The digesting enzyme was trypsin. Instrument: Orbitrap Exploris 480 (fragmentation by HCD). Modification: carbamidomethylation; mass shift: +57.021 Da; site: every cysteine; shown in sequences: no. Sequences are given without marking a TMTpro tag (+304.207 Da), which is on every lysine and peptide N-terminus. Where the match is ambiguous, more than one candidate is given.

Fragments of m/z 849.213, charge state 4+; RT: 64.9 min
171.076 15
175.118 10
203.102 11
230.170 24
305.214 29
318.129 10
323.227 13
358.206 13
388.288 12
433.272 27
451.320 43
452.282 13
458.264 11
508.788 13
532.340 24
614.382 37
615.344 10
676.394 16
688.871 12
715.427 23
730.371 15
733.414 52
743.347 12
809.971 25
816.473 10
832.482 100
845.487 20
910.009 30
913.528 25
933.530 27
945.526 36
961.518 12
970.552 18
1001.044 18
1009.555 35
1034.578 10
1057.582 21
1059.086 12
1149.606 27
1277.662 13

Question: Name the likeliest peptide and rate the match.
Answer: QVGSGVTTDQVQAEAKESGPTTYK
Match confidence: 99%

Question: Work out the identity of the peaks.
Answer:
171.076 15 unassigned
175.118 10 unassigned
203.102 11 int. TT
230.170 24 unassigned
305.214 29 whole tag
318.129 10 int. TTD
323.227 13 unassigned
358.206 13 unassigned
388.288 12 unassigned
433.272 27 b1+
451.320 43 y1+
452.282 13 unassigned
458.264 11 unassigned
508.788 13 unassigned
532.340 24 b2+
614.382 37 y2+
615.344 10 unassigned
676.394 16 b4+
688.871 12 unassigned
715.427 23 y3+
730.371 15 unassigned
733.414 52 b5+
743.347 12 unassigned
809.971 25 y9++
816.473 10 y4+
832.482 100 b6+
845.487 20 y10++
910.009 30 y11++
913.528 25 y5+
933.530 27 b7+
945.526 36 y12++
961.518 12 unassigned
970.552 18 y6+
1001.044 18 y13-NH3++
1009.555 35 y13++
1034.578 10 b8+
1057.582 21 y7+
1059.086 12 y14++
1149.606 27 b9+
1277.662 13 b10+

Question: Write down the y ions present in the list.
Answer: y1, y2, y3, y4, y5, y6, y7, y9, y10, y11, y12, y13 and y14.

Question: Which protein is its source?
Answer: Immunoglobulin heavy constant mu (IGHM, P01871), residues 154 to 177; it is shared, with other genes numbering 1.